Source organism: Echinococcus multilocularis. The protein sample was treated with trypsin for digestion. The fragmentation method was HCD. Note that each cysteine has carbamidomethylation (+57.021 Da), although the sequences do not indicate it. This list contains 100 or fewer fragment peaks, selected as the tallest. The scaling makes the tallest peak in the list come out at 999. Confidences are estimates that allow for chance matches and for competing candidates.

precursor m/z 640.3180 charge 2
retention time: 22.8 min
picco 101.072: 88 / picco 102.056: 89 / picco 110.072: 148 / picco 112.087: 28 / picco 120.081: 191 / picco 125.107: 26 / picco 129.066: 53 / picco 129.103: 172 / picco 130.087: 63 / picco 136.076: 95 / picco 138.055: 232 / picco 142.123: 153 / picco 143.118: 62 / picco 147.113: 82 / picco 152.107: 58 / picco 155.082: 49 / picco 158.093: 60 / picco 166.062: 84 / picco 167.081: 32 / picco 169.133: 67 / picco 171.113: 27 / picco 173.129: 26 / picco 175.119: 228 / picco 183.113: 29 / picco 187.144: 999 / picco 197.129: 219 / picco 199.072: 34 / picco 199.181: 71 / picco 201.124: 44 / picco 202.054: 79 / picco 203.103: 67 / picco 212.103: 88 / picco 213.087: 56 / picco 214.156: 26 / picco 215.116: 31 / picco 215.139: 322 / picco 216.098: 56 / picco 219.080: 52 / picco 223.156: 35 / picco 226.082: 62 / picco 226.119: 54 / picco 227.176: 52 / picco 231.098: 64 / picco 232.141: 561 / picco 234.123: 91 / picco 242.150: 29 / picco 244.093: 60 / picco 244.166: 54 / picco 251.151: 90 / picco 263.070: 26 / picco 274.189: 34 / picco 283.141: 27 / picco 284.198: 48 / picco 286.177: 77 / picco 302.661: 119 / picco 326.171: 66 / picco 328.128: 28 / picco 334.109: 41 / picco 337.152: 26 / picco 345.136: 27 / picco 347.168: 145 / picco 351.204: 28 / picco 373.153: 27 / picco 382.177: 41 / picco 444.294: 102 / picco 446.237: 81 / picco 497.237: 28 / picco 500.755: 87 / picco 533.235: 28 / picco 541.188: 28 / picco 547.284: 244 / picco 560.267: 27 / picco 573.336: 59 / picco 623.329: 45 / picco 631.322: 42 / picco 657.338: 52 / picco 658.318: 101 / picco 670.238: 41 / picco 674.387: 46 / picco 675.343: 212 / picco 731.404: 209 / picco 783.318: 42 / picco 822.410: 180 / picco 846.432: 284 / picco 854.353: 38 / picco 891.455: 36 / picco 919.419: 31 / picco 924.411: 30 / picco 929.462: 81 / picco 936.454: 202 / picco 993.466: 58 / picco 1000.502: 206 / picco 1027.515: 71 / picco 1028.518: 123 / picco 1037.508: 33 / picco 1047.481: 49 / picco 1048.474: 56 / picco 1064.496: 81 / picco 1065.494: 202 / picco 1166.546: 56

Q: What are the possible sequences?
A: LTENFQTVDGR
Estimated confidence: 99%

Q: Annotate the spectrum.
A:
- 101.072: imm. Q
- 102.056: imm. E
- 112.087: imm. R-NH3
- 120.081: imm. F
- 158.093: y1-NH3
- 173.129: int. TV-CO
- 175.119: y1
- 183.113: int. TV-H2O
- 187.144: a2
- 197.129: b2-H2O
- 201.124: int. TV
- 203.103: int. TE-CO
- 213.087: int. TE-H2O
- 215.116: y2-NH3
- 215.139: b2
- 216.098: int. EN-CO
- 226.082: int. EN-H2O
- 231.098: int. TE
- 232.141: y2
- 244.093: int. EN
- 326.171: b3-H2O
- 347.168: y3
- 446.237: y4
- 547.284: y5
- 657.338: y6-H2O
- 658.318: y6-NH3
- 675.343: y6
- 822.410: y7
- 919.419: y8-NH3
- 936.454: y8
- 1047.481: y9-H2O
- 1065.494: y9
- 1166.546: y10

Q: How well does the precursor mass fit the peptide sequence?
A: Since the calculated m/z is 640.3175, the error works out to +0.8 ppm.